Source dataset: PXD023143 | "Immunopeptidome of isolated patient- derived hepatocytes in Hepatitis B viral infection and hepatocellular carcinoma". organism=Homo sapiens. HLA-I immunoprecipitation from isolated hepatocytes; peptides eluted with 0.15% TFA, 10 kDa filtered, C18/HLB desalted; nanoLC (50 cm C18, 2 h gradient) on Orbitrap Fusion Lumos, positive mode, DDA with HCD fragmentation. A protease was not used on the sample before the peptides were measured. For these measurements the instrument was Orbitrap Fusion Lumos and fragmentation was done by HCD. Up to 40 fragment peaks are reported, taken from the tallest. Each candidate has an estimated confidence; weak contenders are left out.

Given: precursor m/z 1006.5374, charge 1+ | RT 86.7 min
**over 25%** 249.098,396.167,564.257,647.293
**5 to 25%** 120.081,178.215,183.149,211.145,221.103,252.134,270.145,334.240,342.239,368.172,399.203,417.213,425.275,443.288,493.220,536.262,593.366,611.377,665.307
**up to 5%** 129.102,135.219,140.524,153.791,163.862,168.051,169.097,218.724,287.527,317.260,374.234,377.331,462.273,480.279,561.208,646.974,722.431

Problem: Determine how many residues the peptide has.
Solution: 9 amino acid residues.

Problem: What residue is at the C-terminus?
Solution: L/I = leucine or isoleucine.

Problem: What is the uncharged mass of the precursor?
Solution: 1005.530 Da, which is the difference m/z − 1.00728 multiplied by 1.

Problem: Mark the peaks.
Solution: [(120.081, "imm. F"), (169.097, "int(PA)"), (183.149, "int(PL-CO)"), (211.145, "int(PL)"), (221.103, "a2"), (249.098, "b2"), (252.134, "int(PAT-H2O)"), (270.145, "int(PAT)"), (342.239, "y3"), (368.172, "a3"), (396.167, "b3"), (417.213, "int(FPAT)"), (425.275, "y4-H2O"), (443.288, "y4"), (480.279, "int(PATPL)"), (493.220, "b4"), (536.262, "a5"), (564.257, "b5"), (593.366, "y6-H2O"), (611.377, "y6"), (647.293, "b6-H2O"), (665.307, "b6")]

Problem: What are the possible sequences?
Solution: {"[-17.0265]-QHFPATPLL": "almost certain"}

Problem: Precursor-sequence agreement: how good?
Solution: A theoretical m/z of 1006.5356 puts the error at +1.7 ppm.

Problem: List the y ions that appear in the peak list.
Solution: y3, y4 and y6.